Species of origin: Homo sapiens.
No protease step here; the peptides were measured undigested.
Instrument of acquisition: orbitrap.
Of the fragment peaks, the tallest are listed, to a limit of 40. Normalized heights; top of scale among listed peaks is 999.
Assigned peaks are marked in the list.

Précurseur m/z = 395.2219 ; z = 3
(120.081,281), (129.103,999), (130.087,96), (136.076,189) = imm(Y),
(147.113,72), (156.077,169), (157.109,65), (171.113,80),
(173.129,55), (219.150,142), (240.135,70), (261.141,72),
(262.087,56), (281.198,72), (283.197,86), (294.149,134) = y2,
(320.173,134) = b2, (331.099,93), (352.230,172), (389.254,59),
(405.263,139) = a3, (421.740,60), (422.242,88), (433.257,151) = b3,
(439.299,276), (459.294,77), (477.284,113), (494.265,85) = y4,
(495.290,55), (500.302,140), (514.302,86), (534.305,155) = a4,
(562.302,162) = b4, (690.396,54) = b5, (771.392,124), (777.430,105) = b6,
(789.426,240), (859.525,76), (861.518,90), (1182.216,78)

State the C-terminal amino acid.
Methionine, i.e. M.

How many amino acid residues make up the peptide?
Residue count: 9.

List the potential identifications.
RYLEKSIKM[Oxidation]
Probability: 99%

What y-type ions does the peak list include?
y2 and y4.

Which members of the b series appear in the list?
b2, b3, b4, b5 and b6.

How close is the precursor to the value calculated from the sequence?
Calc. m/z 395.2216, error +0.7 ppm.